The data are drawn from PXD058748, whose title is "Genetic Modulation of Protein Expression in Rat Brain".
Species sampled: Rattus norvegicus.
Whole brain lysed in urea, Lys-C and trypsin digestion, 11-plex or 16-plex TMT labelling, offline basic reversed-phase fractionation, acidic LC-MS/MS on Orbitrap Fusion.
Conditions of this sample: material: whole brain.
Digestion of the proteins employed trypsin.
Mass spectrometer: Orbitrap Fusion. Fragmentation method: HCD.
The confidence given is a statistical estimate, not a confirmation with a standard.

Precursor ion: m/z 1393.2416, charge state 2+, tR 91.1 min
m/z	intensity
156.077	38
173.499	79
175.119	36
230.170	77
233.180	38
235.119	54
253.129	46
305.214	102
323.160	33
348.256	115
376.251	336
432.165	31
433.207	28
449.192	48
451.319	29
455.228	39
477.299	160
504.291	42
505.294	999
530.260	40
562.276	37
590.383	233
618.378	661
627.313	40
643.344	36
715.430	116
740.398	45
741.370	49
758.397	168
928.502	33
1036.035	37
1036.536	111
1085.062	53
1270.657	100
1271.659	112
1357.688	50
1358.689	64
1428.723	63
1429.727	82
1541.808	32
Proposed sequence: [TMTpro]-AELPPPYTAIASPGTSGIPVINC[Carbamidomethyl]R
How sure: almost certain, 99%
Other candidates: none in contention
Monoisotopic mass: 2784.4805 Da
Share of listed intensity explained: 86%
Bond coverage: 13 of 23
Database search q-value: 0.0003
What each peak is:
  175.119 y(1)
  305.214 cleaved tag
  348.256 a(1)
  376.251 b(1)
  432.165 y(3)-NH3
  433.207 int(PYTA)
  449.192 y(3)
  455.228 int(PPPY)
  477.299 a(2)
  505.294 b(2)
  530.260 int(PPYTA)
  562.276 y(4)
  590.383 a(3)
  618.378 b(3)
  627.313 y(12)-NH3++
  643.344 int(PPYTAI)
  715.430 b(4)
  741.370 y(6)-NH3
  758.397 y(6)
  928.502 y(8)
  1036.035 y(20)++
  1270.657 y(12)
  1271.659 y(12) isotope
  1357.688 y(13)
  1358.689 y(13) isotope
  1428.723 y(14)
  1429.727 y(14) isotope
  1541.808 y(15)